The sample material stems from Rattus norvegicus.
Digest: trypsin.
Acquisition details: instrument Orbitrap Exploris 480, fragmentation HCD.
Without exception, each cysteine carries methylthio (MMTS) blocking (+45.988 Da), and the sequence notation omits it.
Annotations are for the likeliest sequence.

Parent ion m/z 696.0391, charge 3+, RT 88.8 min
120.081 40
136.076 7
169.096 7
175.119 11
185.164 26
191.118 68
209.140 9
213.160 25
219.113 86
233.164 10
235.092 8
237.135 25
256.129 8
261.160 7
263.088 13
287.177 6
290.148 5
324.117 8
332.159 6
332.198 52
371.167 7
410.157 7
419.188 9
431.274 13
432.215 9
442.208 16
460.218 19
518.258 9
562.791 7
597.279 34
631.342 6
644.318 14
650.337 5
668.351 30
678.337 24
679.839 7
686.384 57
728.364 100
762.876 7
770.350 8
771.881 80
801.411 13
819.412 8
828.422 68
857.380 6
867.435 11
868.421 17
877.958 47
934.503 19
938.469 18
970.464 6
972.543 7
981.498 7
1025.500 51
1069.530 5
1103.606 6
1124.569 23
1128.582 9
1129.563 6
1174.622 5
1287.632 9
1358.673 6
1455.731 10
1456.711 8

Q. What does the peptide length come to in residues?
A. Peptide length = 19 residues.

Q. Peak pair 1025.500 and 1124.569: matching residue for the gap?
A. That is a gap of 99.069, so it matches valine (V) (residue mass 99.068).

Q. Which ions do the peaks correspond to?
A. 120.081 immonium F, 136.076 immonium Y, 169.096 internal PA, 175.119 y1+, 185.164 internal IV-CO, 191.118 a2+, 213.160 internal IV, 219.113 b2+, 233.164 internal FI-CO, 256.129 internal SPA, 261.160 internal FI, 332.159 internal PAY, 332.198 b3+, 518.258 internal PAYVS, 562.791 y10++, 644.318 y11++, 679.839 y12++, 686.384 y6+, 728.364 y13++, 762.876 y14-H2O++, 771.881 y14++, 801.411 y7+, 819.412 y15-H2O++, 828.422 y15++, 877.958 y16++, 934.503 y17++, 938.469 y8+, 1025.500 y9+, 1124.569 y10+, 1287.632 y11+, 1358.673 y12+, 1455.731 y13+

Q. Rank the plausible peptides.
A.
  AFIVLSPAYVSHDPEALTR: 0.99